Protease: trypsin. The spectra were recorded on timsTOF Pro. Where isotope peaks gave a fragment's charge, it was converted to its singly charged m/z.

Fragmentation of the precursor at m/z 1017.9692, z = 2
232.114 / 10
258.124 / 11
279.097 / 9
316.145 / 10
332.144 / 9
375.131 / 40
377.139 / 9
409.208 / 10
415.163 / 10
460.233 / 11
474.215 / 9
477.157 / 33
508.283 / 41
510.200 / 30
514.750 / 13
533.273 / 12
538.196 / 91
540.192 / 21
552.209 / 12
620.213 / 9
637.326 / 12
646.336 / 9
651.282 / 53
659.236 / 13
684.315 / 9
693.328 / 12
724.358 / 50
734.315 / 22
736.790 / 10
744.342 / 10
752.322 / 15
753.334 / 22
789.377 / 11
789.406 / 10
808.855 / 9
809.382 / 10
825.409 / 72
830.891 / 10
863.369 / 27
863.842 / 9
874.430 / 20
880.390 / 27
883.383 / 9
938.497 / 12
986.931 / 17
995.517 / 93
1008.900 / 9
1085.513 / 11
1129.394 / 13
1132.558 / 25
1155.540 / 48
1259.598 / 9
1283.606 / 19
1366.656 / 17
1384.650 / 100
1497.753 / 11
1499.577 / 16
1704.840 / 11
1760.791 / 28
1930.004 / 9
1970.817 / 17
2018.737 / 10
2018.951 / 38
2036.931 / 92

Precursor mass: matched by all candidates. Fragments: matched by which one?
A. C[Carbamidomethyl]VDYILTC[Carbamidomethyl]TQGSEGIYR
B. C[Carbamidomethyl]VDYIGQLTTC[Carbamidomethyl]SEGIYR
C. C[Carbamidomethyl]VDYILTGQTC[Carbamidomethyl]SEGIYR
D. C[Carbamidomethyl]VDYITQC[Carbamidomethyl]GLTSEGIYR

D
b and y ions that find a matching peak: 9 for A, 9 for B, 9 for C and 16 for D.

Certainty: confident
Fragment ions:
ion	m/z
y4	508.283
y5	637.326
y6	724.358
y7	825.409
y8	938.497
y9	995.517
y10	1155.540
y11	1283.606
y12	1384.650
y13	1497.753
y14++	830.891
b3	375.131
b4	538.196
b5	651.282
b6	752.322
b7	880.390
y12-H2O	1366.656
y12-NH3++	684.315
b6-H2O	734.315
b7-NH3	863.369
a2	232.114
a4	510.200
internal DY	279.097